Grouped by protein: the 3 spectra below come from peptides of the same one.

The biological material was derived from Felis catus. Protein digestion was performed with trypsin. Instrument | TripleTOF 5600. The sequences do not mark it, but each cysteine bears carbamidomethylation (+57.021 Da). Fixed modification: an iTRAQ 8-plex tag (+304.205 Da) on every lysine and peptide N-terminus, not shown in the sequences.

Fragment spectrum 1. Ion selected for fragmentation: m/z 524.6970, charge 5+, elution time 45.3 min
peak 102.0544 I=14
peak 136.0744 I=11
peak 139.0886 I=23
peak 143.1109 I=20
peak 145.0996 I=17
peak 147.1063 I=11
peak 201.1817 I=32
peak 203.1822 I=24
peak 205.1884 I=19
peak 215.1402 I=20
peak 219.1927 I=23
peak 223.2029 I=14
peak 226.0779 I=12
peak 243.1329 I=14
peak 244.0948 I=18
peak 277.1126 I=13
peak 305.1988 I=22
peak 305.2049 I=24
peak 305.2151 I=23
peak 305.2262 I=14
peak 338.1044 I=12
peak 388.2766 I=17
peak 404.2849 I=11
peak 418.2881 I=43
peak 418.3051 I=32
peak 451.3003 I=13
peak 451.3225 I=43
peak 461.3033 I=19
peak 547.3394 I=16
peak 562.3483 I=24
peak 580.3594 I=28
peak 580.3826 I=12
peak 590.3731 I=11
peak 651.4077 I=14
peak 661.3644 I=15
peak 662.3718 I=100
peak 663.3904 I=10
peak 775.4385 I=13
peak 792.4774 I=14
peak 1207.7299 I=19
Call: IEDIKFELENEAEK
Match confidence: 0.99
Close rivals: none close
Labelled peaks:
102.0544,Imm-E
305.2151,intact tag
451.3225,y1
547.3394,b2
562.3483,y2-H2O
580.3594,y2
651.4077,y3
662.3718,b3
775.4385,b4
1207.7299,b5

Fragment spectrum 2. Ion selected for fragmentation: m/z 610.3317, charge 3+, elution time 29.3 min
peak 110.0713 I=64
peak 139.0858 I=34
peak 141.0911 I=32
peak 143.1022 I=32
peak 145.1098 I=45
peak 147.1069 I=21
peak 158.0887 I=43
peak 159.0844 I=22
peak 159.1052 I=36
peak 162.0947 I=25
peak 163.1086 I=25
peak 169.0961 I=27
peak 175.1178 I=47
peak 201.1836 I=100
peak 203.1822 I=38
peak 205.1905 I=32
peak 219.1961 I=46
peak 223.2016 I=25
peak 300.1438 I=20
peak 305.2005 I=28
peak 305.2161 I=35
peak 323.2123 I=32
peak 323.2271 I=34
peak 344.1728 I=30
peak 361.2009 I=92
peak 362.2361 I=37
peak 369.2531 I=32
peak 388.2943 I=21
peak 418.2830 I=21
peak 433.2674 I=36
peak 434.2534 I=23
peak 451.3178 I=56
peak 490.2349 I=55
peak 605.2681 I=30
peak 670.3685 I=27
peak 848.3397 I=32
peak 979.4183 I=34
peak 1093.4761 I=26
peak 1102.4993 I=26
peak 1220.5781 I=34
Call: KLMNEDEWR
Match confidence: 0.99
Close rivals: none close
Labelled peaks:
158.0887,y1-NH3
175.1178,y1
344.1728,y2-NH3
361.2009,y2
369.2531,b1++
490.2349,y3
605.2681,y4
670.3685,b6++
848.3397,y6

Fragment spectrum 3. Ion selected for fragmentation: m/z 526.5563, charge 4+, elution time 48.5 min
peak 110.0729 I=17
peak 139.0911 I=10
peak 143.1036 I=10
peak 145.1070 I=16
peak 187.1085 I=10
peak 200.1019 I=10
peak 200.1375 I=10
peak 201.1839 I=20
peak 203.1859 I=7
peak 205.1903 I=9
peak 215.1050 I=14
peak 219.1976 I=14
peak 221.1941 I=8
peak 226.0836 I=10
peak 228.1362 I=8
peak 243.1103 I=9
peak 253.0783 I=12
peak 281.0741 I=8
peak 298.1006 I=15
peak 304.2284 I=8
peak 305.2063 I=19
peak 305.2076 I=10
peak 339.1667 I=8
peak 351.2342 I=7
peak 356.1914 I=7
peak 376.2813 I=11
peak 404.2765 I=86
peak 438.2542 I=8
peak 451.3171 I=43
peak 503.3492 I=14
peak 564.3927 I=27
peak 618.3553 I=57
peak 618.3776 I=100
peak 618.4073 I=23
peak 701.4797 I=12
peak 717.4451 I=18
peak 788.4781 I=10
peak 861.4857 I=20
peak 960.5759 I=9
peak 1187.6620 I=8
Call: VVDVAQNLVCHLK
Match confidence: 0.99
Close rivals: none close
Labelled peaks:
110.0729,Imm-H
200.1019,AQ internal
200.1375,NL-CO internal
228.1362,NL internal
243.1103,QN internal
351.2342,y3++
356.1914,QNL internal
376.2813,a1
404.2765,b1
451.3171,y1
503.3492,b2
564.3927,y2
618.3776,b3
717.4451,b4
788.4781,b5
861.4857,y4
960.5759,y5

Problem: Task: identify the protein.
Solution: Interferon-induced GTP-binding protein Mx1 (MX1, A0ABI7XYM1).

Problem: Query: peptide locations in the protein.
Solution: KLMNEDEWR (111-119), VVDVAQNLVCHLK (258-270), IEDIKFELENEAEK (566-579).

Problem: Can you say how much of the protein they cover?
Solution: 36 of the 726 residues, or 5%.